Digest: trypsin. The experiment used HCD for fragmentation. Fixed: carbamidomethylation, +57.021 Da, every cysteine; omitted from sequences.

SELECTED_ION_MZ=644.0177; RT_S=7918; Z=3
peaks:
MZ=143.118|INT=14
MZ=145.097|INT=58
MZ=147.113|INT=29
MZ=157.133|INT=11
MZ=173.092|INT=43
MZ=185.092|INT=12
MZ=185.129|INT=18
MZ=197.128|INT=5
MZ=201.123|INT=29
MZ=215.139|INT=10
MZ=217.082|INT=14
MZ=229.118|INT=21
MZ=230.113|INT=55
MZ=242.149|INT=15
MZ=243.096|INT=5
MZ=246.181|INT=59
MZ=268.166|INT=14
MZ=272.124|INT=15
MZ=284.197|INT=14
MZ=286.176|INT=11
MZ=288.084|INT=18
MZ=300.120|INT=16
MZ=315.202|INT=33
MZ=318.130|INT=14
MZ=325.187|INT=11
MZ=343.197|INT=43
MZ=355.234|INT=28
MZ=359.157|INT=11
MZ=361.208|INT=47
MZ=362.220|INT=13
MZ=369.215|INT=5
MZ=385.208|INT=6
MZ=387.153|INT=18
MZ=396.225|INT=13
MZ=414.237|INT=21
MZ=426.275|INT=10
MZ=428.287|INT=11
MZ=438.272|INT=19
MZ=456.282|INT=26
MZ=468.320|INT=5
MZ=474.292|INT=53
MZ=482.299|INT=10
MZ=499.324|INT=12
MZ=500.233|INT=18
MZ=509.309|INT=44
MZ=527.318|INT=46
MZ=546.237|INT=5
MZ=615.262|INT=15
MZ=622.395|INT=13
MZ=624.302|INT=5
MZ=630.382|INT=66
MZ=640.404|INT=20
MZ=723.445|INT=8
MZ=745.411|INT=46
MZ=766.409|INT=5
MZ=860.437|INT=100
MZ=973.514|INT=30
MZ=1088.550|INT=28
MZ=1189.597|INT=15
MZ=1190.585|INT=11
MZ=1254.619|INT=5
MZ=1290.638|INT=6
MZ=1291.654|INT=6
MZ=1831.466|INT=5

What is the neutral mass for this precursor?
Computed: 1929.031 Da. Method: (m/z − 1.00728) × 3.

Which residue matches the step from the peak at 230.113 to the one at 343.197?
The observed gap, 113.084, agrees with the residue mass of leucine or isoleucine (L/I), 113.084.

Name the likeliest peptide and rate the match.
TAGIIALTTDLDDGVIDVK
Probability correct: 99%
Runners-up: none found

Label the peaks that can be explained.
145.097 is a2; 147.113 is y1; 157.133 is int(IA-CO); 173.092 is b2; 185.129 is int(IA); 197.128 is int(LT-H2O); 201.123 is int(DL-CO); 215.139 is int(LT); 217.082 is int(TD); 229.118 is int(DL); 230.113 is b3; 242.149 is int(AGI); 246.181 is y2; 268.166 is int(ALT-H2O); 272.124 is int(DGV); 284.197 is int(GII); 286.176 is int(ALT); 288.084 is int(DDG); 300.120 is int(TTD-H2O); 315.202 is a4; 318.130 is int(TTD); 325.187 is b4-H2O; 343.197 is b4; 355.234 is int(AGII); 361.208 is y3; 385.208 is int(DGVI); 387.153 is int(DDGV); 428.287 is a5; 438.272 is b5-H2O; 456.282 is b5; 474.292 is y4; 499.324 is a6; 509.309 is b6-H2O; 527.318 is b6; 622.395 is b7-H2O; 630.382 is y6; 640.404 is b7; 723.445 is b8-H2O; 745.411 is y7; 860.437 is y8; 973.514 is y9; 1088.550 is y10; 1189.597 is y11; 1290.638 is y12

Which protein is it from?
DNA gyrase subunit A (gyrA, A0A150WQX8, Bdellovibrio bacteriovorus), residues 635 to 653.

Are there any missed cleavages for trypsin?
No, none.